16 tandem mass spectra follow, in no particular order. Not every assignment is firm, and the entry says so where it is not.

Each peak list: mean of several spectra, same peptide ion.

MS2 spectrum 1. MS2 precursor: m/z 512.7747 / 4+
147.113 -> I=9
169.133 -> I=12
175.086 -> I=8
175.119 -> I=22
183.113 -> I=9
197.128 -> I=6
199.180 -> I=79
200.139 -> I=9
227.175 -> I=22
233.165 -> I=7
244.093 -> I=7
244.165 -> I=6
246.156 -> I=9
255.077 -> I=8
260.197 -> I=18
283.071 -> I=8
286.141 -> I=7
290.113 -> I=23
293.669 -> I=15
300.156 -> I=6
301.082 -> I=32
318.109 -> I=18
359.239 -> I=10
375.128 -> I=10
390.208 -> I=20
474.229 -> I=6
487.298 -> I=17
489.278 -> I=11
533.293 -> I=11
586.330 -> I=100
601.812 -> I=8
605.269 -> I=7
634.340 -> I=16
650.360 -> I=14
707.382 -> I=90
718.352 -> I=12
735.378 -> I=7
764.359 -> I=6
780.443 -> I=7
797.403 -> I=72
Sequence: QVQHELKLEN(deam)IEPVQSR
Confidence: high
Labelled peaks:
y5	586.330
a6	707.382
y1	175.119
y3	390.208
y5^2	293.669
b6-17	718.352
y4	489.278
a2	200.139
b10-18^2	601.812
b5-17	605.269
b6	735.378

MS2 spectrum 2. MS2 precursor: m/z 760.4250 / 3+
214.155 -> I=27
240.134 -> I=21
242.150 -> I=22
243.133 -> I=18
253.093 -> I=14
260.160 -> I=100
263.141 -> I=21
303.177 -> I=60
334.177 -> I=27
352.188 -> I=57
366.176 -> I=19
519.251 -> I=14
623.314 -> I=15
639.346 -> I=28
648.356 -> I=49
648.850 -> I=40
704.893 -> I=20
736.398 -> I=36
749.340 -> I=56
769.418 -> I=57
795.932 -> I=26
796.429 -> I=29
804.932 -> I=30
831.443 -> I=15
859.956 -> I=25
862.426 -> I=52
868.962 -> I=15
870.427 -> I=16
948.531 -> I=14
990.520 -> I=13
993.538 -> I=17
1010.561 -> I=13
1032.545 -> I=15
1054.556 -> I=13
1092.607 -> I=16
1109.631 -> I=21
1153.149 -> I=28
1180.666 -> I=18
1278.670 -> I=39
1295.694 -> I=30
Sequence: QIALALRDEVADLEAAGIGIIQ
Confidence: high
Labelled peaks:
y2	260.160
b14^2	769.418
b12^2	648.356
b12^2 13C	648.850
b12-17	1278.670
b12	1295.694
b15^2	804.932
b15-18^2 13C	796.429
b12-18^2	639.346
a2	214.155
b15-18^2	795.932
b17-18^2	859.956
b2	242.150
b10	1109.631
b13^2	704.893
y2-17	243.133
b11	1180.666
b9-17	993.538
b10-17	1092.607
b17^2	868.962
b16-18^2	831.443
b9	1010.561

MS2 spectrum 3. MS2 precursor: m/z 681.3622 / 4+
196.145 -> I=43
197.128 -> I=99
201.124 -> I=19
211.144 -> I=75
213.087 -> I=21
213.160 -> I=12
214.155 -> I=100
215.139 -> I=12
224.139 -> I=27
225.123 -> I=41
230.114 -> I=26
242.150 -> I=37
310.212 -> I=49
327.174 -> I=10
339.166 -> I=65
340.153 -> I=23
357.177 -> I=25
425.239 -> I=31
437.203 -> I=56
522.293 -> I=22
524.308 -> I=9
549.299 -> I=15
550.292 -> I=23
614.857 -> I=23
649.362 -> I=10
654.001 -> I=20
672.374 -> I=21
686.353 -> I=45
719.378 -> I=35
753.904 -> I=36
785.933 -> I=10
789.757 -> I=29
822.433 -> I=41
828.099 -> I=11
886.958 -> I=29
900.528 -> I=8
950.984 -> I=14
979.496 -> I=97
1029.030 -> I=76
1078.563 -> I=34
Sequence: QLDPLVVGQEHYDTARGVQSILQR
Confidence: very high
Labelled peaks:
a2	214.155
y17^2	979.496
y18^2	1029.030
internal-PL	211.144
b3-18	339.166
b4-17	437.203
internal-PLV	310.212
y18^3	686.353
y14^2	822.433
b2-17	225.123
b2	242.150
y13^2	753.904
y19^3	719.378
y19^2	1078.563
internal-DPLV	425.239
y15^2	886.958
b2-18	224.139
b3	357.177
y11^2	614.857
b5-17	550.292
b3-17	340.153
internal-DP	213.087
y12^2	672.374
internal-SI	201.124
b5-18	549.299
y16^2	950.984
internal-LV	213.160
b6-17	649.362
y8	900.528

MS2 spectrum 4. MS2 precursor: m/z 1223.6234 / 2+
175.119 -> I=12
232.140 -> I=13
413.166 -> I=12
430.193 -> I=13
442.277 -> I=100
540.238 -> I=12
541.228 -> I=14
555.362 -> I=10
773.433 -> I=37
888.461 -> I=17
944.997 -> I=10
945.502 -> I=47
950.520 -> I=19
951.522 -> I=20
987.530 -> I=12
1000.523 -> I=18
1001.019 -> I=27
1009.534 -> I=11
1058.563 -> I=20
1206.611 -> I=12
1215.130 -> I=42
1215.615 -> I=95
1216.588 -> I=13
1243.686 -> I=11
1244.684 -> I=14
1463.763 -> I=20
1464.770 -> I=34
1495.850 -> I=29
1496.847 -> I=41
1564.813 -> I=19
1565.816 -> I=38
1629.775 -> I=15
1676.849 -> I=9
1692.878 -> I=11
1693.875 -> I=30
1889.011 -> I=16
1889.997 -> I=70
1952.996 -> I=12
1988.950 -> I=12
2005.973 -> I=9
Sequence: QSVDQPVQTGYKAVDSMIPIGRG
Confidence: high
Labelled peaks:
prec-17^2 13C	1215.615
prec-17^2	1215.130
y14 13C	1464.770
y19-17^2 13C	1001.019
y14	1463.763
y15	1564.813
y19-17^2	1000.523
y18	1889.011
y12 13C	1244.684
b5-17	541.228
y2	232.140
b4	430.193
b5-18	540.238
b4-17	413.166
y16	1692.878
y12	1243.686
y18^2	944.997

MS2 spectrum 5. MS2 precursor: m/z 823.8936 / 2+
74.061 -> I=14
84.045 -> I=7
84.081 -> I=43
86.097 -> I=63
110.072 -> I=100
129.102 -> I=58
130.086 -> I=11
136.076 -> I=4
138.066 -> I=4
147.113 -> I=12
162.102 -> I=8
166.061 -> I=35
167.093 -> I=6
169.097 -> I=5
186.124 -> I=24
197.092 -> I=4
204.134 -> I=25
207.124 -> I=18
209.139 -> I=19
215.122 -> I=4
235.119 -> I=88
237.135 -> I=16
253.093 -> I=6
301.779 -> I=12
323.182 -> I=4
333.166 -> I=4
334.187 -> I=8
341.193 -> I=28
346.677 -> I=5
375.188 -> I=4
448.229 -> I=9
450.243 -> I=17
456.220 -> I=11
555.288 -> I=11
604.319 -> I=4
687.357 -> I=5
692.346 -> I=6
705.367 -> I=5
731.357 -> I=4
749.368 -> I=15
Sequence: PHVNVGT(ph)IGHVDHGK
Confidence: very high
Labelled peaks:
imm(H)	110.072
b2	235.119
imm(L/I)	86.097
y1-18	129.102
imm(K-17)	84.081
y3	341.193
y2	204.134
y2-18	186.124
internal-HV-28	209.139
a2	207.124
internal-HVNV	450.243
internal-HV	237.135
y7	749.368
y1	147.113
y4	456.220
y5	555.288
y1-17	130.086
b4	448.229
b3	334.187
internal-DH	253.093
y6	692.346
b7-98	687.357
y7^2	375.188
b6	604.319
y7-18	731.357
y3-18	323.182

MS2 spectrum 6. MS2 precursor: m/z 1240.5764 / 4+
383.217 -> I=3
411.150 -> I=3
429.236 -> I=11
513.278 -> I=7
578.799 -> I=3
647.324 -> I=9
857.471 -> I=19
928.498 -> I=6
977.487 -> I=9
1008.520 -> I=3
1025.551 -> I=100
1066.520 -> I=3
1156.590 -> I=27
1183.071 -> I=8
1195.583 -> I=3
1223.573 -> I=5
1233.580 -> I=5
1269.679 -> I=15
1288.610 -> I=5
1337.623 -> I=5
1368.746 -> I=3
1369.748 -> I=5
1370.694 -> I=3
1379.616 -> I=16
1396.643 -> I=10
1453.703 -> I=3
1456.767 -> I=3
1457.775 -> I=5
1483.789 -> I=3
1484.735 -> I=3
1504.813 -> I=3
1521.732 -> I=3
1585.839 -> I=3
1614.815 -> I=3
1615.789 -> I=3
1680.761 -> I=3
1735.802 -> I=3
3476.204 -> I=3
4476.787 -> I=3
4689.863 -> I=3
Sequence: Q(pyro)SPDINQGVDRADPLEQGAGDQGLM(ox)FGYATN(deam)ETDVLMPAPITYAHR
Confidence: low
Labelled peaks:
y9	1025.551
y10	1156.590
y7	857.471
b13	1379.616
y11	1269.679
y7^2	429.236
y5	647.324
y9^2	513.278
y8	928.498
y3	383.217
y12	1368.746
y9-17	1008.520
b4	411.150
y10^2	578.799

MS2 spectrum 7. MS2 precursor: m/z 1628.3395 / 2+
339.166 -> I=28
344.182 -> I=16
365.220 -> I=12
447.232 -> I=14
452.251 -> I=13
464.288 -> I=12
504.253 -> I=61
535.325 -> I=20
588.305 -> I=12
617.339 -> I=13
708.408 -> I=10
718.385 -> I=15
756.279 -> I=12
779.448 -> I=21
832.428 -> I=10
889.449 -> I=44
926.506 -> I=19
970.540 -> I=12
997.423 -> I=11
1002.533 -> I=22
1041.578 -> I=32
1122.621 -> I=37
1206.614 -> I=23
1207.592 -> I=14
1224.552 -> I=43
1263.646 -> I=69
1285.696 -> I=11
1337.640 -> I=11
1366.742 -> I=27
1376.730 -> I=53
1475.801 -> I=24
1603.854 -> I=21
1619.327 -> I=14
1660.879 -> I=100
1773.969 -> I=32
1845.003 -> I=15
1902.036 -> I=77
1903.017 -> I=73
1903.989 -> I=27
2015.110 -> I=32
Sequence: QVQIQGGDDSNVIGAIGGAVLGGFLGNTIGGGTGR
Confidence: very high
Labelled peaks:
y19	1660.879
y22	1902.036
y22 13C	1903.017
y14	1263.646
y6	504.253
y15	1376.730
y10	889.449
b12-17	1224.552
y20	1773.969
y23	2015.110
b3-17	339.166
y22 13C2	1903.989
y16	1475.801
y13	1206.614
y11	1002.533
y18	1603.854
y8	718.385
y21	1845.003
y5	447.232
prec-18^2	1619.327
y7	617.339
b4-17	452.251
b13-17	1337.640
y9	832.428

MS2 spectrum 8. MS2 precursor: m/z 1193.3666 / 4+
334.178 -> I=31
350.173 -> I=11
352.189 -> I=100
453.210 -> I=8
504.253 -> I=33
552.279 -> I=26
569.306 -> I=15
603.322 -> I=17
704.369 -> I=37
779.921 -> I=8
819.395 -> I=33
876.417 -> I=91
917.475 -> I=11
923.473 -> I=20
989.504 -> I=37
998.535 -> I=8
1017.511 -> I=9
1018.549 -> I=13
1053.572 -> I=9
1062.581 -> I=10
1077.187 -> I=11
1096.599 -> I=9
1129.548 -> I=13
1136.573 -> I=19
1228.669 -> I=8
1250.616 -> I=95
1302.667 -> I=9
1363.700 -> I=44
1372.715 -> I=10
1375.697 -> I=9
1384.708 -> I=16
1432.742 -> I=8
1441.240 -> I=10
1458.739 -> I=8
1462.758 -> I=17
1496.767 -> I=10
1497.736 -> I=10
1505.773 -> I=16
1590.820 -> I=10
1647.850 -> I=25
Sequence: QVQNVSYGTIVNVRPVQIQGGDDSN(deam)VIGAIGGAVLGGFLGN(deam)TVGGGTGR
Confidence: high
Competing matches: QVQNVSYGTIVN(deam)VRPVQIQGGDDSNVIGAIGGAVLGGFLGN(deam)TVGGGTGR - very low
The site of the modification is ambiguous.
Labelled peaks, assuming the first:
y14	1250.616
b8	876.417
y15	1363.700
y11	989.504
y8	704.369
y6	504.253
b7	819.395
b5-17	552.279
y19	1647.850
y12	1136.573
y7	603.322
y16	1462.758
b13-18	1384.708
b29^2	1505.773
b5	569.306
internal-VSY	350.173
b29-18^2	1496.767
b19^2	1062.581
y18	1590.820
b19-18^2	1053.572
b14^2	779.921
b27-18^2	1432.742
b4-17	453.210

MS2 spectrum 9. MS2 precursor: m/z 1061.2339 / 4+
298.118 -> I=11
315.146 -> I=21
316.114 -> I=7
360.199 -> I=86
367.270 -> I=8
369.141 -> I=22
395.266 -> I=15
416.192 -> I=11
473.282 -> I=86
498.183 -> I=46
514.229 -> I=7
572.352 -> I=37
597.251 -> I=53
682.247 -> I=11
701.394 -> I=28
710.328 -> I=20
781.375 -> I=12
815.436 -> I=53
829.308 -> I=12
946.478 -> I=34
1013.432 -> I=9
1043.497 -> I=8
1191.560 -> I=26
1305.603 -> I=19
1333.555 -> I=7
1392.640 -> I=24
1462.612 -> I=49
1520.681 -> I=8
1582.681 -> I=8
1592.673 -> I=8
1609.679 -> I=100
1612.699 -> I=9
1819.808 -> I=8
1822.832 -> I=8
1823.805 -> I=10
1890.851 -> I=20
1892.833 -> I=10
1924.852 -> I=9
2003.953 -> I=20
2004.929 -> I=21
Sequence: Q(pyro)AADEVLAGQHDDEFPLAIWQTGSGTQSN(deam)MNMNEVLANR
Confidence: high
Labelled peaks:
b15	1609.679
y3	360.199
y4	473.282
y7	815.436
b6	597.251
b14	1462.612
b5	498.183
y5	572.352
y8	946.478
y6	701.394
y10	1191.560
b4	369.141
internal-WQ	315.146
b18	1890.851
internal-PLAI	395.266
b8	781.375
internal-WQT	416.192
y17	1823.805
y18	1924.852
y9-17	1043.497
b17	1819.808
b13	1333.555
internal-ADE	316.114

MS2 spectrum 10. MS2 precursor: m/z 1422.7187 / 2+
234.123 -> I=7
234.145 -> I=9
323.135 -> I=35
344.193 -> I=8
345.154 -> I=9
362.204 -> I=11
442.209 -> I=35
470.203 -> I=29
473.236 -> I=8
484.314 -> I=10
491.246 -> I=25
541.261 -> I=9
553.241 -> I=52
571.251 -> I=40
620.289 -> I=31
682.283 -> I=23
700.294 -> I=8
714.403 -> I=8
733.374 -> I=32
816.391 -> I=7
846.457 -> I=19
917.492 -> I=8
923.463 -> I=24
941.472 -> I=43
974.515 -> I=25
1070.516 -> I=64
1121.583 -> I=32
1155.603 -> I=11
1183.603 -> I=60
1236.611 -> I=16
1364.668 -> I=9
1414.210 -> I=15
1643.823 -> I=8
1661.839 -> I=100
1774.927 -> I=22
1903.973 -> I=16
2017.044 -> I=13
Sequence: Q(pyro)PNFTEKLELPSLQDFGALLEEQSK
Confidence: very high
Labelled peaks:
y15	1661.839
b9	1070.516
b10	1183.603
b5-18	553.241
b8	941.472
b5	571.251
b3	323.135
a4	442.209
y6	733.374
y10	1121.583
y5	620.289
b4	470.203
y4	491.246
y9	974.515
b8-18	923.463
b6-18	682.283
y16	1774.927
y7	846.457
y17	1903.973
y11	1236.611
prec-17^2	1414.210
y18	2017.044
a10	1155.603
y3	362.204
internal-KLEL	484.314
y2	234.145
internal-PSLQD	541.261
y12	1364.668
y3-18	344.193
y8	917.492
b6	700.294
y15-18	1643.823
y4-18	473.236

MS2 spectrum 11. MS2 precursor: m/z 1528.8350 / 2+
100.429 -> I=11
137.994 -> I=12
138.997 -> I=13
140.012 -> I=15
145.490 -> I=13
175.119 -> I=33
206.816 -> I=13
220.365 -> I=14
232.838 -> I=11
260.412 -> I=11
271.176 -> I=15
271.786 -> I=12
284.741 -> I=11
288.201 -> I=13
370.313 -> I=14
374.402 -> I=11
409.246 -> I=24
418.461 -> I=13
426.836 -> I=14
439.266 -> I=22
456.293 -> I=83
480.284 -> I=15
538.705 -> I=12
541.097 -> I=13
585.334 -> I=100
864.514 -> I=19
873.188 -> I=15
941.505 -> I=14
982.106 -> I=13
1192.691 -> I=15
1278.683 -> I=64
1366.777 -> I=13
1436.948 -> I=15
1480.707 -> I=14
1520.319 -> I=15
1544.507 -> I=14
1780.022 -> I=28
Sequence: Q(pyro)IALALRDEVADLEAAGIGIIQIDEPALR
Confidence: high
Labelled peaks:
y5	585.334
y4	456.293
b12	1278.683
y1	175.119
b4	409.246
y4-17	439.266
prec-17^2	1520.319
b5	480.284
y2-17	271.176
y8	941.505
y2	288.201

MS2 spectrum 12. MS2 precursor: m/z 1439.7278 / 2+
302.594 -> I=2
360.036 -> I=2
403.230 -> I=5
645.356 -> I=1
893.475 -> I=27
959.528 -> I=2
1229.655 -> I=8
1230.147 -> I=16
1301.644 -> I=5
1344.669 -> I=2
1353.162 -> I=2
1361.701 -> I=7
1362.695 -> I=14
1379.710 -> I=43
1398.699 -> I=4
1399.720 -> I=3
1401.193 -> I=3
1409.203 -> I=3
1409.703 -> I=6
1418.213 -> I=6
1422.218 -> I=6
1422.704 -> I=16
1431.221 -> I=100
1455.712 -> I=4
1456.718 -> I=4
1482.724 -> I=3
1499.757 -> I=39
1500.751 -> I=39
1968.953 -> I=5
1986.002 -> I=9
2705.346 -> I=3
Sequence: QYEPHRINIIDTPGHVDFTIEVER
Confidence: high
Labelled peaks:
prec-17^2	1431.221
b11	1379.710
y13 13C	1500.751
y13	1499.757
y7	893.475
y21^2 13C	1230.147
b11-17	1362.695
b17	1986.002
y21^2	1229.655
b11-18	1361.701
y3	403.230
y11	1301.644
b17-17	1968.953
y12	1398.699
y13-17	1482.724
y12 13C	1399.720
y5	645.356

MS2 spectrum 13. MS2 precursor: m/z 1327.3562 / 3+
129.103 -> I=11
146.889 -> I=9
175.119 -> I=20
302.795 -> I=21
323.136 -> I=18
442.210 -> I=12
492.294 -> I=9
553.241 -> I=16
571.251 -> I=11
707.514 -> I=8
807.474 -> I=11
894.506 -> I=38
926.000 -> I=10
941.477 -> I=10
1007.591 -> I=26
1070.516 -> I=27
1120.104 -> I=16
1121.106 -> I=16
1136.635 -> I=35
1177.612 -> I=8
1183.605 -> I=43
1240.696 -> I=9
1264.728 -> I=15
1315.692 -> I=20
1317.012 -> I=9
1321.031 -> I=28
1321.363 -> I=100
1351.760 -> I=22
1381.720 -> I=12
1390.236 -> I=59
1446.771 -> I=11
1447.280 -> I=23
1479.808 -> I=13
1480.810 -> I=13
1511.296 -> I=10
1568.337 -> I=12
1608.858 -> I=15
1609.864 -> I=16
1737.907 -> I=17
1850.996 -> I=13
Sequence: QPN(deam)FTEKLELPSLQDFGALLEEQSKEISTTIAFVR
Confidence: very high
Labelled peaks:
prec-18^3	1321.363
y25^2	1390.236
b10-18	1183.605
y8	894.506
y10	1136.635
b9-18	1070.516
y9	1007.591
y26^2 13C	1447.280
y12	1351.760
y1	175.119
b3-18	323.136
y15	1737.907
y14 13C	1609.864
y20^2	1120.104
y14	1608.858
y11	1264.728
y13 13C	1480.810
y13	1479.808
y16	1850.996
y25-17^2	1381.720
y26^2	1446.771
b5-18	571.251
y7	807.474
y27^2	1511.296
b8-18	941.477
y16^2	926.000
y4	492.294
y21^2	1177.612

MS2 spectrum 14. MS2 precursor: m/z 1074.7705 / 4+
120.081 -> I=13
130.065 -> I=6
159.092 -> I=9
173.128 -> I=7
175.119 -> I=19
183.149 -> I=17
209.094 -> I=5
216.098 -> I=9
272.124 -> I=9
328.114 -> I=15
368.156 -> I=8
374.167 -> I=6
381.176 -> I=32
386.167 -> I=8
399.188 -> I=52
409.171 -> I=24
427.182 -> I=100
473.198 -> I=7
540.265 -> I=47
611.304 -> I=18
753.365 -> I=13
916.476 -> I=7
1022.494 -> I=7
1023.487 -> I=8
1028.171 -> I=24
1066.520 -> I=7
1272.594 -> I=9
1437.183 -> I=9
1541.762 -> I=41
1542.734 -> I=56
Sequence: Q(pyro)DTVLASNTSTIPISELANALERPENFC(cam)GMHFFNPVHR
Confidence: low
Labelled peaks:
b4	427.182
a4	399.188
b5	540.265
y26^2	1541.762
y26^3	1028.171
b4-18	409.171
y1	175.119
b6	611.304
b3	328.114
imm(F)	120.081
internal-NT	216.098
internal-GMHF	473.198
y7	916.476
internal-ASNT	374.167

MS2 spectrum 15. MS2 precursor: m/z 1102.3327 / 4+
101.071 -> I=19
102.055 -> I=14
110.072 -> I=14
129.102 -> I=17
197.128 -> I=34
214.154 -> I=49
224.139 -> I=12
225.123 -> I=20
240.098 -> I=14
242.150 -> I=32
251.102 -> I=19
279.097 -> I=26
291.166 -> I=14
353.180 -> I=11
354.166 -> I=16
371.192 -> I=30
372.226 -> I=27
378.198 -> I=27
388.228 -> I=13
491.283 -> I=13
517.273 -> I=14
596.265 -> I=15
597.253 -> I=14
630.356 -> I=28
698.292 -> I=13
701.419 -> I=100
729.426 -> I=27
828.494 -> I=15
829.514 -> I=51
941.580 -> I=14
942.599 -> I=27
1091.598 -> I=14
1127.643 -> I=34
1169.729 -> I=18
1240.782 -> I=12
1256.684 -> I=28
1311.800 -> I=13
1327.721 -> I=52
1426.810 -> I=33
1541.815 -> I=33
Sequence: QLEQDTN(deam)SILFIDEIHTIIGAGAASGGQVDAANLIKPLLSSGK
Confidence: high
Labelled peaks:
y7	701.419
y8	829.514
a2	214.154
b2	242.150
b3	371.192
y4	378.198
y9	942.599
b2-17	225.123
a1	101.071
y11	1169.729
y1-18	129.102
b3-17	354.166
b5-18	596.265
y3	291.166
b5-17	597.253
imm(E)	102.055
imm(H)	110.072
y24^2	1091.598
y5	491.283
y13	1311.800
b2-18	224.139
b3-18	353.180

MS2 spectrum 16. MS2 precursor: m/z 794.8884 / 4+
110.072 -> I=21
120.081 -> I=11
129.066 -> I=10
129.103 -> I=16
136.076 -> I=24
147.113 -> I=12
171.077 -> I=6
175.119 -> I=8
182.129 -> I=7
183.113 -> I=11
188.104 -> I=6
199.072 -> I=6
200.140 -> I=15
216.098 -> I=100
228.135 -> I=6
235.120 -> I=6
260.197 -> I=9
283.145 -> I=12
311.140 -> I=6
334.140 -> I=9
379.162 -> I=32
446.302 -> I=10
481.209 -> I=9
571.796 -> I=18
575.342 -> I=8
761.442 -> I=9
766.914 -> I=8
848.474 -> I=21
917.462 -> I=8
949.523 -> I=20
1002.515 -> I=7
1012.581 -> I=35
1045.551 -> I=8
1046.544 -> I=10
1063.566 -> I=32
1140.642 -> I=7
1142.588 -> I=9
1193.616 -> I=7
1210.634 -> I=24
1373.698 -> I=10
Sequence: Q(pyro)VM(ox)VYTHDSIGLGEDGPTHQPVEQIASLR
Confidence: low
Labelled peaks:
y9	1012.581
imm(Y)	136.076
imm(H)	110.072
a2	183.113
y14^2	766.914
y1	175.119
y17^2	917.462
y10	1140.642
y19^2	1002.515
internal-GLG	228.135

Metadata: Species of origin: Escherichia coli. The experiment used HCD for fragmentation.